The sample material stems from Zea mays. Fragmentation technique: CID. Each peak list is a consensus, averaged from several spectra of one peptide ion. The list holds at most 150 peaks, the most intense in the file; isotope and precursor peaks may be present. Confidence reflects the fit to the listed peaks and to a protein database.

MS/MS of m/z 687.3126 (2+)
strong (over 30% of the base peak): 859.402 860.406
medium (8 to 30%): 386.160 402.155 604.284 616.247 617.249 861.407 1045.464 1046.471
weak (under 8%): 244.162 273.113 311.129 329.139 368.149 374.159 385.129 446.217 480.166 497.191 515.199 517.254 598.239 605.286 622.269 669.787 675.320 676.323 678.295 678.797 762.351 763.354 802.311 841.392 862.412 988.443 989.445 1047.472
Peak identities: 244.162 = y(2) +PK | 446.217 = y(4) +SD | 517.254 = y(5) +A | 604.284 = y(6) +S | 675.320 = y(7) +A | 762.351 = y(8) +S | 859.402 = y(9) +P | 988.443 = y(10) +E | 1045.464 = y(11) +G | 329.139 = b(3) +(+42.01)-ASQ | 386.160 = b(4) +G | 515.199 = b(5) +E | 841.392 = y(9)-H2O | 622.269 = y(13)-NH3²⁺ | 311.129 = b(3)-H2O | 368.149 = b(4)-H2O | 497.191 = b(5)-H2O | 678.295 = p-H2O²⁺ | 273.113 = internal SQG | 402.155 = internal SQGE | 605.286 = y(6)+i | 676.323 = y(7)+i | 678.797 = p-H2O²⁺+i | 763.354 = y(8)+i | 860.406 = y(9)+i | 861.407 = y(9)+2i | 862.412 = y(9)+3i | 989.445 = y(10)+i | 1046.471 = y(11)+i | 1047.472 = y(11)+2i
Match: (+42.01)-ASQGEPSASASDPK
Confidence: firm, 99%
Not ruled out: none close
Modifications: acetylation on the N-terminus
Chemical formula: C55H88N16O25
Monoisotopic mass: 1372.6107 Da
Bonds covered: 9 of 13
Order not fixed by the main ion series: A1-Q3, S11-D12, P13-K14